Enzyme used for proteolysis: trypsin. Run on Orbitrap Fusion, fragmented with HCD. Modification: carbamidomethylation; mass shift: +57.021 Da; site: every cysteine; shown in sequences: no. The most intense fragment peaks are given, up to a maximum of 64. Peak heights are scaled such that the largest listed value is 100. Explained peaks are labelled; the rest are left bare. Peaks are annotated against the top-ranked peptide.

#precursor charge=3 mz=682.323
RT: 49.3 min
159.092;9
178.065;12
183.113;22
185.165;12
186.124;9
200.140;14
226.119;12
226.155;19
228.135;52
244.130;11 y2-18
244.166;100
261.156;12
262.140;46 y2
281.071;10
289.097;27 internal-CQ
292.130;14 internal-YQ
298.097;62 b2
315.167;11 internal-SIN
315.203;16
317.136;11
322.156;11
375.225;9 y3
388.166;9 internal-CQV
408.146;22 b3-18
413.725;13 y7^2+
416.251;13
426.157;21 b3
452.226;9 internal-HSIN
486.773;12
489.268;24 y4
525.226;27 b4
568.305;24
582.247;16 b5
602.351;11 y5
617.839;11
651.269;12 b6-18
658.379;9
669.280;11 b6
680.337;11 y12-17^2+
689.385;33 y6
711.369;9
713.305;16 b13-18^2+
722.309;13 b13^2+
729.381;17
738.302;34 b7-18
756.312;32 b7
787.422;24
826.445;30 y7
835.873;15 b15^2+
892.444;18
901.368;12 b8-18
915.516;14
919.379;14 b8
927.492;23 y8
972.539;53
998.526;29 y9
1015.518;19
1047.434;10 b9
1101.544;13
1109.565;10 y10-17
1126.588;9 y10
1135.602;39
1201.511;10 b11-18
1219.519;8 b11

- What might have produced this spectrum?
    HCQVGSSYQATHSINIDK (prob. 0.99)
Likely also present: GAVYGKEELTAPK, 2+, precursor 681.87. Ions: 228.14 (b3), 244.17 (y2), 315.20 (y3), 416.25 (y4), 658.38 (y6), 787.42 (y7), 915.52 (y8), 972.54 (y9), 1135.60 (y10)